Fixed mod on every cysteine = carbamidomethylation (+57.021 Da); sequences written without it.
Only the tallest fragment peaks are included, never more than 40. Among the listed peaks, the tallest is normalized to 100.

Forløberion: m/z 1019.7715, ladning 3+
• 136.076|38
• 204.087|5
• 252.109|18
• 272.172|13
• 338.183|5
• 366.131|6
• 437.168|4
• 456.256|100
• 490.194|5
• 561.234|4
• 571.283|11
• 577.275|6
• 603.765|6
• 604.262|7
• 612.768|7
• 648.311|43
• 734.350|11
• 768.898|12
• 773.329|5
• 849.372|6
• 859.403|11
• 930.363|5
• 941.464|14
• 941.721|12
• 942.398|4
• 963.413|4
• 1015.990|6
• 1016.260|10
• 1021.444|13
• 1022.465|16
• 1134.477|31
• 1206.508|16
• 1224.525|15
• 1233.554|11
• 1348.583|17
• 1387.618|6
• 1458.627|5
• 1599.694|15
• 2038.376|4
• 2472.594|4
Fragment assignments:
- Imm-Y, 136.076
- b2, 252.109
- y2, 272.172
- int. YDS, 366.131
- int. DSYA, 437.168
- y4, 456.256
- int. PNYD, 490.194
- y5, 571.283
- b5, 577.275
- b11-H2O++, 603.765
- b11-NH3++, 604.262
- b11++, 612.768
- b6, 648.311
- y6, 734.350
- b14++, 773.329
- y7, 849.372
- b8, 859.403
- y8, 963.413
- b9, 1022.465
- y10, 1134.477
- b11-H2O, 1206.508
- b11, 1224.525
- y11, 1233.554
- y12, 1348.583
- b13, 1458.627
Putative IDs:
1) NHPDLAPNYDSYASYDVNGNDYDPSPR selected as M+1 [very likely, 90%]
Monoisotopic mass: 3055.2856 Da; Intensity explained: 78%; Bonds covered: 17 of 26; Protein match: Proprotein convertase subtilisin/kexin type 6 (PCSK6, P29122); Position in protein: 211-237; Species: Homo sapiens; Neutral mass: 3056.293 Da (M+1 peak)

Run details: Sample from Homo sapiens. For digestion, trypsin was used. Frag. method: HCD.